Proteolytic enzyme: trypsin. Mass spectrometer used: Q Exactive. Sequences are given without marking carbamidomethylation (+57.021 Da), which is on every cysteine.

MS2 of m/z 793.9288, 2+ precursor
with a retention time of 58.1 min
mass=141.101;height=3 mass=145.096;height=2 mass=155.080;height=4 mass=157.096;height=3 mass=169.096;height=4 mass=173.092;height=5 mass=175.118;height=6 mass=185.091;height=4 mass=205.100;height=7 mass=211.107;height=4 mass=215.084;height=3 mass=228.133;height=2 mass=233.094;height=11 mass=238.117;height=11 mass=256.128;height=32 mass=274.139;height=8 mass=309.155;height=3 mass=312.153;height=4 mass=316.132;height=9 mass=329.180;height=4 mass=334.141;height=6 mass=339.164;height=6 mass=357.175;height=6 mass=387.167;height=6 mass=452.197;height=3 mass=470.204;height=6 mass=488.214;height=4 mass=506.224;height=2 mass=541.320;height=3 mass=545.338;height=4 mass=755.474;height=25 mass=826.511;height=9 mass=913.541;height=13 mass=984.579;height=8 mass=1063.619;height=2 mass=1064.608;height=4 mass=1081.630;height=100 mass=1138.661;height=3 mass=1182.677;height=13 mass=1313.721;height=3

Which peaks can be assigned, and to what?
175.118,y1
545.338,y5
755.474,y7
826.511,y8
913.541,y9
984.579,y10
1081.630,y11
541.320,y11²⁺
1182.677,y12
1313.721,y13
173.092,b2
274.139,b3
506.224,b5
1063.619,y11-H2O
1064.608,y11-NH3
155.080,b2-H2O
256.128,b3-H2O
387.167,b4-H2O
488.214,b5-H2O
145.096,a2
141.101,PA-CO internal
169.096,PA internal
205.100,TM-CO internal
215.084,TM-H2O internal
233.094,TM internal
316.132,TTM-H2O internal
334.141,TTM internal
357.175,TPAS internal

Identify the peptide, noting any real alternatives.
1) ATTMTPASAPIGTLVR, high, 99%

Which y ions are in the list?
y1, y5, y7, y8, y9, y10, y11, y12 and y13.

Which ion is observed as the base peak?
The ion y11 gives the peak at m/z 1081.630; it corresponds to the last 11 residues (PASAPIGTLVR), charge 1+.

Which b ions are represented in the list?
b2, b3 and b5.

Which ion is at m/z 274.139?
The peak at m/z 274.139 is the ion b3, which here means the first 3 residues (ATT), charge 1+.